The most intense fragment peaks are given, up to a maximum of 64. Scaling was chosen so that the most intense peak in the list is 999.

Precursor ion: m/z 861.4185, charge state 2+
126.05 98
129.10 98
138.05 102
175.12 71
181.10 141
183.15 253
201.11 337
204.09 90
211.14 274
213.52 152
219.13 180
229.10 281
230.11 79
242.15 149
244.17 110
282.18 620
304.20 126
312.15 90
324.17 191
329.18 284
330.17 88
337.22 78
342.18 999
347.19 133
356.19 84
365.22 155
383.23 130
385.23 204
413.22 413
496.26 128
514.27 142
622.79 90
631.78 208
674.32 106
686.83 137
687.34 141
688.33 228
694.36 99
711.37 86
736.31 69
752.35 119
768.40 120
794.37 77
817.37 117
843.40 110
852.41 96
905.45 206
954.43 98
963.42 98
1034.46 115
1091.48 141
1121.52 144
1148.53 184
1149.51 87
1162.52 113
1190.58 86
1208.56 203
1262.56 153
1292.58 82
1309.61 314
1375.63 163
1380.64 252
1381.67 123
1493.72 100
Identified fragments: 183.15 is int(PL-CO) | 201.11 is a2 | 211.14 is int(PL) | 219.13 is y2 | 229.10 is b2 | 230.11 is int(QT) | 242.15 is int(LQ) | 282.18 is int(PLA) | 324.17 is b3-H2O | 329.18 is y3-H2O | 330.17 is y3-NH3 | 342.18 is b3 | 347.19 is y3 | 356.19 is int(NLQ) | 383.23 is int(PLAT) | 385.23 is a4 | 413.22 is b4 | 496.26 is b5-H2O | 514.27 is b5 | 631.78 is b12(2+) | 688.33 is b13(2+) | 711.37 is y6 | 752.35 is b14(2+) | 768.40 is y7 | 794.37 is b15-NH3(2+) | 817.37 is b8 | 852.41 is precursor-H2O(2+) | 905.45 is y8 | 954.43 is b9 | 1121.52 is y10 | 1148.53 is b11 | 1208.56 is y11 | 1262.56 is b12 | 1292.58 is y12-NH3 | 1309.61 is y12 | 1375.63 is b13 | 1380.64 is y13 | 1493.72 is y14
Possible peptides:
1. MPLATSTDHGHNLQTV	almost certain, 99%
PTMs: none; Molecular formula: C72H116N22O25S; Precursor mass error: +1.3 ppm; Intensity explained: 74%; Backbone bonds with an ion: 12 of 15; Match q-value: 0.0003; Observed mass: 1720.822 Da; Cleavage: one end was not made by the enzyme; Residues whose order the peaks leave open: M1-P2, T7-D8, T15-V16

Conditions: Organisms in this study: Callithrix jacchus and Mus musculus. The sample: health: normal; time: adult; extract: postsynaptic density fraction. The protease here was trypsin. Measured on Q Exactive HF-X (HCD).